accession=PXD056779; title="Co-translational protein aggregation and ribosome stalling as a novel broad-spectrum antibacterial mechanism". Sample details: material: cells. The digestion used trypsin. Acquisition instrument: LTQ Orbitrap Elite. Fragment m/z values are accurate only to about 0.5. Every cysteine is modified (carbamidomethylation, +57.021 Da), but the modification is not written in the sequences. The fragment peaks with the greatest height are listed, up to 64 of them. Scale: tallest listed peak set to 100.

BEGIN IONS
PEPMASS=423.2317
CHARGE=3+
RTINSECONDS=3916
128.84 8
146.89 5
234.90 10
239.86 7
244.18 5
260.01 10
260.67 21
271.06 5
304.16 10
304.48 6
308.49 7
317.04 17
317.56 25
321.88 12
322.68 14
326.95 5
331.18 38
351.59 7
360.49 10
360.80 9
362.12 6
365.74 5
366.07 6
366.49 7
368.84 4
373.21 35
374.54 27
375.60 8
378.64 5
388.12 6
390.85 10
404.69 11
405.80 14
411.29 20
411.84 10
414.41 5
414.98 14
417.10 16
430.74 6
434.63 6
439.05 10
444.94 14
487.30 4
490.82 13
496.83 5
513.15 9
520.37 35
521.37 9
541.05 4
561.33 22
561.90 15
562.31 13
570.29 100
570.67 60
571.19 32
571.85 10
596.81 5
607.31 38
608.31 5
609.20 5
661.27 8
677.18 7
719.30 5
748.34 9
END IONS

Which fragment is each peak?
- y2, 260.01
- y3, 373.21
- y4, 520.37
- y4++, 260.67
- y5, 607.31
- y5++, 304.16
- y8++, 513.15
- y9++, 570.29
- b6, 661.27
- b6++, 331.18
- b7, 748.34
- b10++ or y9-H2O++, 561.33
- y4 iso1, 521.37
- y5 iso1, 608.31

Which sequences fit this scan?
GANRDFSFIIK - 99%

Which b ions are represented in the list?
b6 and b7.

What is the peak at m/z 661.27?
The identity of the m/z 661.27 peak is b6: the first 6 residues (GANRDF), charge 1+.